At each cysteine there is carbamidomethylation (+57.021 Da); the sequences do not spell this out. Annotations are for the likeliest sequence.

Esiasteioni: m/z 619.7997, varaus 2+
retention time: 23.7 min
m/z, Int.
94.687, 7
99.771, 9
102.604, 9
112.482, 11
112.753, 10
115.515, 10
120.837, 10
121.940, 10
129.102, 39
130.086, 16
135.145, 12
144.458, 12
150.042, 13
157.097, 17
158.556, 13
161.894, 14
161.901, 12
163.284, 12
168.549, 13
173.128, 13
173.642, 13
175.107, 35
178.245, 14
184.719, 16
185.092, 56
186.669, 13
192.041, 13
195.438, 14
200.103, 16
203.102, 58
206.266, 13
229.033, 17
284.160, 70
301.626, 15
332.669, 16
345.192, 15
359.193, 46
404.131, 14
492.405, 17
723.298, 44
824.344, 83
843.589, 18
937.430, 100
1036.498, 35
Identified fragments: y3 = 359.19; y6 = 723.30; y7 = 824.34; y8 = 937.43; y9 = 1036.50; b2 = 203.10; y1-H2O = 129.10; y1-NH3 = 130.09; b2-H2O = 185.09; b3-H2O = 284.16; a2 = 175.11
Call: TTVLTSNM[+31.9898]PDK
Certainty: 85%
Other candidates: none in contention
Modified residues: dioxidation on M8
Molecular formula: C50H87N13O21S
Theoretical neutral mass: 1237.5860 Da
Mass error: -0.9 ppm
Explained intensity: 57%
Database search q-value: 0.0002
Residues whose order the peaks leave open: S6-M8, P9-K11

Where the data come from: The sample comes from Prevotella intermedia ATCC 25611 = DSM 20706. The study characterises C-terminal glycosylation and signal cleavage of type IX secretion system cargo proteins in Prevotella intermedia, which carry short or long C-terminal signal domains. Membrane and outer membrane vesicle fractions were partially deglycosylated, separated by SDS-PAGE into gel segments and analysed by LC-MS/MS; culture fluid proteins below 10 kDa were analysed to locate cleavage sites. Experimental condition: strain: ATCC 25611; medium: brain-heart infusion and tryptic soy broth with hemin, vitamin K and cysteine; time: 24 h growth. The digesting enzyme was trypsin. Instrument of acquisition: Orbitrap Fusion Lumos.